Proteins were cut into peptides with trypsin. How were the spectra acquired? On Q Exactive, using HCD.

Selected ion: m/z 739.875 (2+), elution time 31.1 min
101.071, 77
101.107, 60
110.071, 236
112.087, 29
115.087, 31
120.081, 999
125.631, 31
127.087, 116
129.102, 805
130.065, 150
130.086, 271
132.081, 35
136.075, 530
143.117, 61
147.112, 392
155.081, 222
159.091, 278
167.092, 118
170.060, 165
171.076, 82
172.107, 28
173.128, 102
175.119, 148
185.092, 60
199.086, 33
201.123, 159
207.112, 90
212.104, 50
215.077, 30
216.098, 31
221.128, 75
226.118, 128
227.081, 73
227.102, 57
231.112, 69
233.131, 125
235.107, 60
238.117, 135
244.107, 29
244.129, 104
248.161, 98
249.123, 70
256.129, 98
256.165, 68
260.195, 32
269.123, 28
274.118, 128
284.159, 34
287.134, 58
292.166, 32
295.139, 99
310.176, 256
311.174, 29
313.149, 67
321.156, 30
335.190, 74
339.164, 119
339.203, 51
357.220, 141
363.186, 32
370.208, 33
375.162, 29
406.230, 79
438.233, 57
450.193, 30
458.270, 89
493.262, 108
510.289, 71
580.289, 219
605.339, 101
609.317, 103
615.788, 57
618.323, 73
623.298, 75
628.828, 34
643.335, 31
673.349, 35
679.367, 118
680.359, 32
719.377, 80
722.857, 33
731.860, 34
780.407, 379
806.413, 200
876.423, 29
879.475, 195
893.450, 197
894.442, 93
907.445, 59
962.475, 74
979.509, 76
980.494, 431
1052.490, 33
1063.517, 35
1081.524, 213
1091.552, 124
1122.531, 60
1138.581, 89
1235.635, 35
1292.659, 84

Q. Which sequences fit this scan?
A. KDISQAYYTVYK, almost certain

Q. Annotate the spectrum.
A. 101.071 -> imm. Q | 101.107 -> a1+ | 129.102 -> y1-H2O+ | 130.086 -> y1-NH3+ | 136.075 -> imm. Y | 147.112 -> y1+ | 226.118 -> b2-H2O+ | 227.102 -> b2-NH3+ | 244.129 -> b2+ | 269.123 -> SQA-H2O internal | 287.134 -> SQA internal | 292.166 -> y2-H2O+ | 310.176 -> y2+ | 339.203 -> b3-H2O+ | 493.262 -> y4-NH3+ | 510.289 -> y4+ | 609.317 -> y10-H2O++ | 618.323 -> y10++ | 643.335 -> b6+ | 673.349 -> y5+ | 806.413 -> b7+ | 907.445 -> y7+ | 1052.490 -> b9-H2O+ | 1122.531 -> y9+ | 1235.635 -> y10+